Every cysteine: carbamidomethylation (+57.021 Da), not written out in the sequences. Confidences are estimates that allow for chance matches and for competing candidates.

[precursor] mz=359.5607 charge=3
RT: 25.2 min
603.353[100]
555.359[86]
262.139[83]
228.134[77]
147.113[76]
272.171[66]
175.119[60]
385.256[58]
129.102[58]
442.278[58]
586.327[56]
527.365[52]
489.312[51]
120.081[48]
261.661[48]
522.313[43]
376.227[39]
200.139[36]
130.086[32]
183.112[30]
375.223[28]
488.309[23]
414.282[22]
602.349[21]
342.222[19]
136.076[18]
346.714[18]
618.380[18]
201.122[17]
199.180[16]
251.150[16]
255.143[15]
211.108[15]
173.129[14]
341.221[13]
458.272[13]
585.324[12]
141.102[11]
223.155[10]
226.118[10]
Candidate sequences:
1) RITALHLPR (99%)
Calculated monoisotopic mass: 1075.6614 Da
Mass error: -1.1 ppm
Residues the ladder does not order: R1-A4
Ion assignments:
  175.12 y1+
  255.14 y2-NH3+
  261.66 y4++
  272.17 y2+
  346.71 b6++
  385.26 y3+
  414.28 a4+
  442.28 b4+
  522.31 y4+
  527.37 a5+
  555.36 b5+

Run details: Proteins were subjected to digestion with trypsin. The fragmentation method was HCD, and the measurements were made on Q Exactive HF.